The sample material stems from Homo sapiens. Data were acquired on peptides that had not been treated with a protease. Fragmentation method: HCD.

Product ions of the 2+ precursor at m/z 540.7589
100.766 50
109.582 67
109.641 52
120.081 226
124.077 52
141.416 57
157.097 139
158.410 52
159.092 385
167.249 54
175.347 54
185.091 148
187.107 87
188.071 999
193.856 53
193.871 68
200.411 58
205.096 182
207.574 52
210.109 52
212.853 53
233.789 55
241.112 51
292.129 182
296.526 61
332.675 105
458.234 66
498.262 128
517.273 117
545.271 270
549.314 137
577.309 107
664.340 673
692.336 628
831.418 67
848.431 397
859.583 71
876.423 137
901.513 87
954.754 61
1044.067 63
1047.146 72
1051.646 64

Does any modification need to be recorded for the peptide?
The answer is no.

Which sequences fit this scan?
DVRSSFPSW - 99%

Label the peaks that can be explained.
y1 = 205.096, y2 = 292.129, b4 = 458.234, b5 = 545.271, b6 = 692.336, b8 = 876.423, a2 = 187.107, a5 = 517.273, a6 = 664.340, a8 = 848.431, F immonium = 120.081, W immonium = 159.092

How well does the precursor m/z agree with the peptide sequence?
The calculated m/z equals 540.7591; accordingly, the error equals -0.3 ppm.

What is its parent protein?
CST complex subunit CTC1 (CTC1, Q2NKJ3), residues 664 to 672.

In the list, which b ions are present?
b4, b5, b6 and b8.